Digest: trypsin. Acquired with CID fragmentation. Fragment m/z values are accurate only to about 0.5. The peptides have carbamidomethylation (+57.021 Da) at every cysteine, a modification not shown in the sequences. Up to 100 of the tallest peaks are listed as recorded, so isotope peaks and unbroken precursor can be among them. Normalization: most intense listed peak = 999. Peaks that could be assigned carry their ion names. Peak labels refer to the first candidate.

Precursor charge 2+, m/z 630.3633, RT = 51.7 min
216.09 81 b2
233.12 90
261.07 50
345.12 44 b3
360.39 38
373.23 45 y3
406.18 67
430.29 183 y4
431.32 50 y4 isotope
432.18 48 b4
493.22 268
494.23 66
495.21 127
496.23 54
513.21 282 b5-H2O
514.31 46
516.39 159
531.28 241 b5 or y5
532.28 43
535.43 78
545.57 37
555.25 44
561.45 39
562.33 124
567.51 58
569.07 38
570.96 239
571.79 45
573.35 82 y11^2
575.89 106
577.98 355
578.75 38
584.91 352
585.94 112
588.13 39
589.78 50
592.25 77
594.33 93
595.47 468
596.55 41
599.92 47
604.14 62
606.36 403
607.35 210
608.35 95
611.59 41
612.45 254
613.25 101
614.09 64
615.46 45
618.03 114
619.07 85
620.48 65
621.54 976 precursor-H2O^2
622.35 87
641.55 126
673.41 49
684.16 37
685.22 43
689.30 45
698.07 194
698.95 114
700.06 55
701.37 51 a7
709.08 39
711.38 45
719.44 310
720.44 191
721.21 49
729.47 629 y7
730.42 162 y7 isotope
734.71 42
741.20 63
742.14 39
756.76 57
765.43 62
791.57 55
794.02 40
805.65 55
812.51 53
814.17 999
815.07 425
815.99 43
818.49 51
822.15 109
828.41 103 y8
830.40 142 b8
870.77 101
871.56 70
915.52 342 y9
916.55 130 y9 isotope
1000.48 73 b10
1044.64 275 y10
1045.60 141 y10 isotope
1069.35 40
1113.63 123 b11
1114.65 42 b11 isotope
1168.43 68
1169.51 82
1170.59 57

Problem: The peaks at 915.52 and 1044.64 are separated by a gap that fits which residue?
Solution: Difference 129.12, in line with glutamate (E) (residue mass 129.04).

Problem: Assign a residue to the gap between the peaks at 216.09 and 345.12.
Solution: A gap of 129.03 fits glutamate (E), residue mass 129.04.

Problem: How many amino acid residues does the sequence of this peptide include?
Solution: 12 amino acid residues.

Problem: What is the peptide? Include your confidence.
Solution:
- NTESVVVTGLIK | 0.99

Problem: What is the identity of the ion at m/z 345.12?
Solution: The peak at m/z 345.12 is assigned to b3, which represents the first 3 residues (NTE), charge 1+.